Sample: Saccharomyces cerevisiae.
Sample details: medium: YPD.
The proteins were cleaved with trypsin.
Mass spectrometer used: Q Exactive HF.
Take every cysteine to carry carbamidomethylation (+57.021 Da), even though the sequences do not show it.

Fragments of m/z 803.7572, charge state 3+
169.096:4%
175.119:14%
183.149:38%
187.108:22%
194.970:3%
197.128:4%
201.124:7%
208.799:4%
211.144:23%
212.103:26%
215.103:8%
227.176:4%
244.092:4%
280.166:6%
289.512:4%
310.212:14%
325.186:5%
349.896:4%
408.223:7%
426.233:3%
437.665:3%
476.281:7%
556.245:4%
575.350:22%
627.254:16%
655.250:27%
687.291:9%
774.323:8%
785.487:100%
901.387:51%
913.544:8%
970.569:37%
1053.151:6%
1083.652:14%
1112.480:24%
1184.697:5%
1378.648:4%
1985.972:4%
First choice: DVMDGHFVPNITLGQPIVTSLR (99%)
Formula: C107H173N29O32S
Theoretical neutral mass: 2408.2522 Da
Error: -1.0 ppm
Bonds covered: 12 of 21
Protein: Ribulose-phosphate 3-epimerase (RPE1, P46969)
Position in protein: 36-57
Taxon: Saccharomyces cerevisiae
Neutral mass: 2408.250 Da
Order not fixed by the main ion series: D1-V2, M3-H6, F7-V8, P9-N10, P16-I17, T19-L21
Fragment matches: y7 at 785.487, b8 at 901.387, PI-CO internal at 183.149, y9 at 970.569, b6 at 655.250, PN internal at 212.103, b10 at 1112.480, PI internal at 211.144, y5 at 575.350, a2 at 187.108, a6 at 627.254, y10 at 1083.652, PIV internal at 310.212, y1 at 175.119, b2 at 215.103, y8 at 913.544, VT internal at 201.124, y4 at 476.281, PNI internal at 325.186, y11 at 1184.697, VP internal at 197.128, PNIT internal at 426.233